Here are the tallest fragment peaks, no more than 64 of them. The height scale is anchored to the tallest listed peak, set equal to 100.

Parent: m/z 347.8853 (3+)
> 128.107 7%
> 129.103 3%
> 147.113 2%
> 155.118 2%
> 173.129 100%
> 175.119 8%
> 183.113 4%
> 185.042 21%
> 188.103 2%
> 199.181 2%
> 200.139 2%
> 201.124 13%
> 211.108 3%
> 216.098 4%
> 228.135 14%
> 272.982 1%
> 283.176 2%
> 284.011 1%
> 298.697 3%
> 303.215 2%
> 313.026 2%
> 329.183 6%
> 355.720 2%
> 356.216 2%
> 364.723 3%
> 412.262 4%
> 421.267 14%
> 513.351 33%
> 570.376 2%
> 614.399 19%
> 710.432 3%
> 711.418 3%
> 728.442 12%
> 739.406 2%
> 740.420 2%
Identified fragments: 175.119 [y1], 303.215 [y2], 513.351 [y4], 614.399 [y5], 728.442 [y6], 364.723 [y6++], 421.267 [y7++], 201.124 [b2], 200.139 [y3-NH3++], 298.697 [y5-H2O++], 710.432 [y6-H2O], 711.418 [y6-NH3], 355.720 [y6-H2O++], 412.262 [y7-H2O++], 183.113 [b2-H2O], 173.129 [a2], 188.103 [int(NT-CO)], 216.098 [int(NT)], 228.135 [int(IN)], 329.183 [int(INT)]
Suggested sequence: SIINTPLKR
ID confidence: 0.99
Formula: C46H84N14O13 | Precursor error: -0.2 ppm | Share of listed intensity explained: 82% | Bonds covered: 6 of 8 | Source protein: Sentrin-specific protease 6 (SENP6, Q9GZR1) | Position in protein: 412-420

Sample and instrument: Taxon: Homo sapiens. Frag. method: HCD.